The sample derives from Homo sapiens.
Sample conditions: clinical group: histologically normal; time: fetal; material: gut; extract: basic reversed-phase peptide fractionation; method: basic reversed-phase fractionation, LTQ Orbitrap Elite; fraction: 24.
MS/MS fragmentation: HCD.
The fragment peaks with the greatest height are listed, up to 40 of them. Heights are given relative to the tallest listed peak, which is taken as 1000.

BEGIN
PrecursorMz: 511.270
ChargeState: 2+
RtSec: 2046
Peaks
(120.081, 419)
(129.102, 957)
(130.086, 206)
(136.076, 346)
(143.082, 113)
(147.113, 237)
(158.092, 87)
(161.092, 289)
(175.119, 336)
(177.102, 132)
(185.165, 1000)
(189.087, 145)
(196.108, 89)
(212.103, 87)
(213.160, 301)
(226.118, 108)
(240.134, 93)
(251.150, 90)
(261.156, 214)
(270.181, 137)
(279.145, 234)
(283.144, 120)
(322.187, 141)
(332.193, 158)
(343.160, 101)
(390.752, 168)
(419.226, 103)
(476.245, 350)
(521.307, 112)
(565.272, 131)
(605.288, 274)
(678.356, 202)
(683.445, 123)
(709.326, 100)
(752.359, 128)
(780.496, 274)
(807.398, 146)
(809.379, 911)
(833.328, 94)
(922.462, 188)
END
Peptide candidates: {"VLGFEGSANK": "firm"}
Mods: none; Bond coverage: 9 of 9; Species: Homo sapiens; Neutral mass: 1020.525 Da
Explained peaks:
147.113  y1
261.156  y2
332.193  y3
419.226  y4
476.245  y5
605.288  y6
752.359  y7
809.379  y8
922.462  y9
213.160  b2
270.181  b3
129.102  y1-H2O
130.086  y1-NH3
185.165  a2
120.081  immonium F